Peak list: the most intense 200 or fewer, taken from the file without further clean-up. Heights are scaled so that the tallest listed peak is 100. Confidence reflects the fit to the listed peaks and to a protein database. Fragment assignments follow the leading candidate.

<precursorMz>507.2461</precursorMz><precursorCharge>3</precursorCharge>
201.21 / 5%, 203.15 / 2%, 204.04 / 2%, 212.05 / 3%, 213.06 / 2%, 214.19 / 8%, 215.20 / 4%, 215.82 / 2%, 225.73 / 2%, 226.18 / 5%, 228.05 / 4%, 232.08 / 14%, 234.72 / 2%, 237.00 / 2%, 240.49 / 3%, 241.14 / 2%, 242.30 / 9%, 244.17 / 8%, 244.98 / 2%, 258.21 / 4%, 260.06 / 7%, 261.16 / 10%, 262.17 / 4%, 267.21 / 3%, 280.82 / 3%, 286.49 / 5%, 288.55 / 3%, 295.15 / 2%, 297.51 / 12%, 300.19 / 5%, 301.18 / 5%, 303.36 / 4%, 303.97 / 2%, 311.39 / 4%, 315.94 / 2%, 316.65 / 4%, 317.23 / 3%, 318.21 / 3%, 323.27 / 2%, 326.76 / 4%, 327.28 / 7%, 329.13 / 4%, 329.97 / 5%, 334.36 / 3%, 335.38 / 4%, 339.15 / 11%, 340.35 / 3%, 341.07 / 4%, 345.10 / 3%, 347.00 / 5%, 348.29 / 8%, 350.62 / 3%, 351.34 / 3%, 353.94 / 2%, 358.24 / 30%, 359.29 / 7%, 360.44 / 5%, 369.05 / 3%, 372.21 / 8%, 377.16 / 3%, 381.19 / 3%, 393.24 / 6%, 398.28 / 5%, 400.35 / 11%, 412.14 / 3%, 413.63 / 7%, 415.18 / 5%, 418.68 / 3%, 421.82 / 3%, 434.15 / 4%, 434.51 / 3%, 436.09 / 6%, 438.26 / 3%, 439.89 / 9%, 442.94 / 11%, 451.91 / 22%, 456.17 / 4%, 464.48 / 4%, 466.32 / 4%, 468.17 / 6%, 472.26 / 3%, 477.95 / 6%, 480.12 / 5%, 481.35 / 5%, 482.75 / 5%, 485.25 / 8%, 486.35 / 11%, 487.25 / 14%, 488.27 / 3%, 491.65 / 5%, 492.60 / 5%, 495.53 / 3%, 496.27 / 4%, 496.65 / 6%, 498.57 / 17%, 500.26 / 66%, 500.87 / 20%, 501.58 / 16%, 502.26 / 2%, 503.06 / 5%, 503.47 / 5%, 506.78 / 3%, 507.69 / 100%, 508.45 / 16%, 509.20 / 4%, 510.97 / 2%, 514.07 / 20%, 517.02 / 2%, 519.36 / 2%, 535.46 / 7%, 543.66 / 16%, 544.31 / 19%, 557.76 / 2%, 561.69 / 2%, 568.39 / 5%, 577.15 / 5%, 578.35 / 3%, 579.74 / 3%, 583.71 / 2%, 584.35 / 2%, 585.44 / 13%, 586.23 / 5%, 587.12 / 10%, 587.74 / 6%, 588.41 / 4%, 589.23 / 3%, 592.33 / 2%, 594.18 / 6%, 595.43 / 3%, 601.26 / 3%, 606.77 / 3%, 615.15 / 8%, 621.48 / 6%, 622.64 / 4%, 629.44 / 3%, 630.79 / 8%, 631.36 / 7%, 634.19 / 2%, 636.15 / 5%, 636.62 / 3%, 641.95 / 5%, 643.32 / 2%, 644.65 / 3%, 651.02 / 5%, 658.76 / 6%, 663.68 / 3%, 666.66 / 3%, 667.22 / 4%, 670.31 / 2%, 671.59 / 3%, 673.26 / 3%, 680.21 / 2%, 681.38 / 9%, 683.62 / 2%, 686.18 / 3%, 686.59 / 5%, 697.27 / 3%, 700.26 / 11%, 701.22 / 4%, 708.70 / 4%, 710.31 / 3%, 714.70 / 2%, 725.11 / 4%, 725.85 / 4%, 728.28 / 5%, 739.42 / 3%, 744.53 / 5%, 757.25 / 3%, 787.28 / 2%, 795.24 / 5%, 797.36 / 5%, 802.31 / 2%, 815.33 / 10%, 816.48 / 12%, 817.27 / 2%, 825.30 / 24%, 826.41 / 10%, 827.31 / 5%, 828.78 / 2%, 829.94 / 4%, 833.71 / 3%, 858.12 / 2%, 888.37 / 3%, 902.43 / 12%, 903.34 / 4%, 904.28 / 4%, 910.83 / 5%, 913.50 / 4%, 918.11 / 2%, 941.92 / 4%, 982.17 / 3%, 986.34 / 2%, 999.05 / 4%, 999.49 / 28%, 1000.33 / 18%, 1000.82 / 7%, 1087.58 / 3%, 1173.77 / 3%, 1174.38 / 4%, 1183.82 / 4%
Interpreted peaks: 500.26: y10^2, 358.24: y4, 999.49: y10, 451.91: y9^2, 1000.33: y10 isotope, 501.58: parent-H2O^3, 232.08: a3, 585.44: y6, 902.43: y9, 700.26: y7, 486.35: y5, 261.16: y3, 815.33: y8, 681.38: y14^2, 630.79: y13^2 or b13^2, 359.29: y4 isotope, 260.06: b3, 468.17: b10^2, 621.48: b13-H2O^2, 658.76: b14^2, 434.15: b5, 903.34: y9 isotope, 701.22: y7 isotope
Possible peptides:
#1 SATSSSPSDDVKPGGK	confident
Mods: none
Calculated mass: 1518.7162 Da
Precursor mass error: +0.2 ppm
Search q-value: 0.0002
Termini: one end was not made by the enzyme
Stretches of unproven order: S1-A2, G15-K16

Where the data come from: The sample is from Arabidopsis thaliana. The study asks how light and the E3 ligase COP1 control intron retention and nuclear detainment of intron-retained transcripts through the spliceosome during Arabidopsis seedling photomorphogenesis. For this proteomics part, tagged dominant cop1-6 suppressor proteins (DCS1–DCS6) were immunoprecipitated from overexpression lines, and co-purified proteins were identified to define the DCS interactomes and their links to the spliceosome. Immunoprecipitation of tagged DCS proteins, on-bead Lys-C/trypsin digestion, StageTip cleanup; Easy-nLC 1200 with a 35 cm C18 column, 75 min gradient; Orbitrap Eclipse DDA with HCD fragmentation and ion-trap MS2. Conditions of this sample: genotype: DCS6 overexpression (YFP tag); treatment: immunoprecipitation bait DCS6 (YFP tag). Proteins were subjected to digestion with trypsin. Fragmented by HCD. Fragment tolerance: 0.5 m/z.